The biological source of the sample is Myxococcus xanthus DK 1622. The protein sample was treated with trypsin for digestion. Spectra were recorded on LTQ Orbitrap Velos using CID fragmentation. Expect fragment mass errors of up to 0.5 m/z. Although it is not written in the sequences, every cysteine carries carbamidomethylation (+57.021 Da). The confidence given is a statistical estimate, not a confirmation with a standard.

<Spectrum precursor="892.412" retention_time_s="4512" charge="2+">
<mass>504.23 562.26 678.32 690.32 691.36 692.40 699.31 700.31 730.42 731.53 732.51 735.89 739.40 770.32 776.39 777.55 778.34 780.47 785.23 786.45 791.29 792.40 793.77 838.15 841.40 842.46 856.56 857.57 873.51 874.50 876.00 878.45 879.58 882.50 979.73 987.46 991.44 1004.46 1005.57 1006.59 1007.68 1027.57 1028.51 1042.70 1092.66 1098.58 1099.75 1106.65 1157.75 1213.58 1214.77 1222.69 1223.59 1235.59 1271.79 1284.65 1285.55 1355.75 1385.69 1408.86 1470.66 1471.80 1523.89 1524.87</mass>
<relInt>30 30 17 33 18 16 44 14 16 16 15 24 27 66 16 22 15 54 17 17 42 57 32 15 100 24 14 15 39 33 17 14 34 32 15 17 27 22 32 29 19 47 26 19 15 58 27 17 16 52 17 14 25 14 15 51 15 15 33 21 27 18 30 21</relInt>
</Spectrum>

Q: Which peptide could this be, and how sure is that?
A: TLVDAADAWAAHADDGGK, 99%

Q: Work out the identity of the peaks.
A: 562.26 y6; 678.32 y14 2+; 699.31 y7; 700.31 y7 M+1; 735.89 y15 2+; 739.40 b8-H2O; 770.32 y8; 841.40 y9; 842.46 y9 M+1; 1027.57 y10; 1028.51 y10 M+1; 1098.58 y11; 1099.75 y11 M+1; 1213.58 y12; 1214.77 y12 M+1; 1222.69 b12; 1284.65 y13; 1285.55 y13 M+1; 1355.75 y14; 1470.66 y15; 1471.80 y15 M+1

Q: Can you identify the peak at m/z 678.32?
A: m/z 678.32 corresponds to y14 2+, i.e. the last 14 residues (AADAWAAHADDGGK), charge 2+.